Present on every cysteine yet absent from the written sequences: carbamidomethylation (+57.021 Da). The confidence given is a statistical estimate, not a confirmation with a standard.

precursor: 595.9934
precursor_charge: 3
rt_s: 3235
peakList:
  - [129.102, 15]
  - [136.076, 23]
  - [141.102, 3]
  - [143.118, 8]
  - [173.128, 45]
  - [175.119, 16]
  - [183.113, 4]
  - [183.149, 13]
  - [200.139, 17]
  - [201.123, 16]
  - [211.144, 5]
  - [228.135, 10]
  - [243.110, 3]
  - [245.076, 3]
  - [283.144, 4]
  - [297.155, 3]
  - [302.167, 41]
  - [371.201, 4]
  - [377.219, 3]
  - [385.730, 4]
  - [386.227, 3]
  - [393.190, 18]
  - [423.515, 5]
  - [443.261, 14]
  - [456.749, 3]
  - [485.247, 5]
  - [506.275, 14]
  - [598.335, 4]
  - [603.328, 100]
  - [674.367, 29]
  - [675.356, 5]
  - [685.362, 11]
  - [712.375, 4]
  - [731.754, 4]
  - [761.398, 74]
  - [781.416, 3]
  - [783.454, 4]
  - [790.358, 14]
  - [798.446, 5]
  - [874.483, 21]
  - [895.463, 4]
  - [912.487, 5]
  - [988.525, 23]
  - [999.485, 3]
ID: SLK[GG]QNINLSAPIMSR [99%]
Formula: C75H132N24O24S
Bonds covered: 11 of 14
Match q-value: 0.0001
Protein match: DNA replication licensing factor MCM6 (Mcm6, P97311)
Location: 515-529
Organism: Mus musculus
Measured neutral mass: 1784.958 Da
Stretches of unproven order: S1-L2, Q4-N5, M13-S14
Ions assigned: a2 = 173.13; y1 = 175.12; b2-H2O = 183.11; internal-PI-CO = 183.15; internal-NI-CO = 200.14; b2 = 201.12; internal-PI = 211.14; internal-NI = 228.14; internal-QN = 243.11; y5++ = 302.17; internal-K[GG]Q = 371.20; y3 = 393.19; b3 = 443.26; b7++ = 456.75; internal-K[GG]QN = 485.25; y4 = 506.28; y5 = 603.33; y6 = 674.37; b5 = 685.36; y7 = 761.40; b6-NH3 = 781.42; b6 = 798.45; y8 = 874.48; b7-NH3 = 895.46; b7 = 912.49; y9 = 988.53

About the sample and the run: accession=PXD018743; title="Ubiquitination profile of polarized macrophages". The sample is from Mus musculus. Sample conditions: material: macrophages; treatment: interleukin-4; extract: K-ε-GG ubiquitin remnant peptide enrichment. Digestion of the proteins employed trypsin. MS2 spectra: HCD, acquired on Q Exactive.